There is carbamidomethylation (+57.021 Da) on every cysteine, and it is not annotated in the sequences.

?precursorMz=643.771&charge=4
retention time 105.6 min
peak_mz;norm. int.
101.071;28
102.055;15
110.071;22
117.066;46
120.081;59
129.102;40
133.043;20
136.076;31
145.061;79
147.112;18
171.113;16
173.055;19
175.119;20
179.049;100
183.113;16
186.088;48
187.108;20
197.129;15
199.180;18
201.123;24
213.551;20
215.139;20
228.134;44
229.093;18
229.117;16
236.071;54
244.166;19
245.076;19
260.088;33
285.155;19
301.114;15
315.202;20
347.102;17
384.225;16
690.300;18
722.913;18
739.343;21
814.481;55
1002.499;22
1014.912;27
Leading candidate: SGDGQVDEEEFKEDMHKFVEGC 90%
PTMs: only the fixed ones
Molecular formula: C107H158N28O42S2
Calculated mass: 2571.0530 Da
Backbone bonds with an ion: 7 of 21
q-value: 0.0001
Annotated peaks: 101.071 = Imm-Q | 102.055 = Imm-E | 110.071 = Imm-H | 117.066 = a2 | 120.081 = Imm-F | 133.043 = Imm-C(cam) | 145.061 = b2 | 173.055 = GD internal | 179.049 = y1 | 186.088 = GQ internal | 201.123 = VE-CO internal | 228.134 = QV internal | 229.117 = VE internal | 236.071 = y2 | 245.076 = DE internal | 260.088 = b3 | 285.155 = GQV internal | 301.114 = DGQ internal | 347.102 = y3-H2O | 690.300 = y11++ | 739.343 = y6 | 1014.912 = y16++

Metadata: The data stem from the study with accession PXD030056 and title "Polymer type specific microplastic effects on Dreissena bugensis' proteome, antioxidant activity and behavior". The biological source of the sample is Dreissena rostriformis bugensis. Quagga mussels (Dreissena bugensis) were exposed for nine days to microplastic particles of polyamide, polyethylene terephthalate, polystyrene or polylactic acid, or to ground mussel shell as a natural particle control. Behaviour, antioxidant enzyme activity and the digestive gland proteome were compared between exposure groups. The sample: material: digestive gland. Protease: trypsin. The instrument in this experiment was Q Exactive HF-X.